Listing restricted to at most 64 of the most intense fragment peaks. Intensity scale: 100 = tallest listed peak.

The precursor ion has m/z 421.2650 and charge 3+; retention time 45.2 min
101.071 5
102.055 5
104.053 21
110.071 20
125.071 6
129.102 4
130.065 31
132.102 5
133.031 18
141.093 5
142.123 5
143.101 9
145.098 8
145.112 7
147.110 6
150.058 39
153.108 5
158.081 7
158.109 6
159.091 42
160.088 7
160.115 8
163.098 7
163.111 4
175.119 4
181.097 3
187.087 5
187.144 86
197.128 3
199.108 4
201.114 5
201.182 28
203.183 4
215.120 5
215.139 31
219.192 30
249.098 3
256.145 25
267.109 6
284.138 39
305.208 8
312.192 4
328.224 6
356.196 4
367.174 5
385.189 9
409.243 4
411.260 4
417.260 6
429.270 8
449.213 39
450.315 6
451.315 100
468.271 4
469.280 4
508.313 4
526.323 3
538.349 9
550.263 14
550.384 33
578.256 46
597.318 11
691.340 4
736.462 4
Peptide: TILTPWVK[iTRAQ8plex] (prob. 0.99)
Elemental formula: C54[13C]7H100N13[15N]O14 | Calculated monoisotopic mass: 1260.7749 Da | Share of listed intensity explained: 39% | Backbone bonds with an ion: 6 of 7 | Organism: Penaeus vannamei | Neutral mass: 1260.773 Da | Residues whose order the peaks leave open: T1-I2
Assignments: 159.091 -> immonium W, 187.144 -> a2, 197.128 -> b2-H2O, 215.139 -> b2, 312.192 -> y5+++, 328.224 -> b3, 367.174 -> internal-TPW-H2O, 385.189 -> internal-TPW, 411.260 -> b4-H2O, 417.260 -> y4++, 429.270 -> b4, 451.315 -> y1, 508.313 -> b5-H2O, 526.323 -> b5, 550.384 -> y2, 736.462 -> y3

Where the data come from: The material is from Penaeus vannamei. Sample details: material: hepatopancreas; treatment: white spot syndrome virus infection; time: 12 h post infection. The digesting enzyme was trypsin. Instrument used: Q Exactive HF.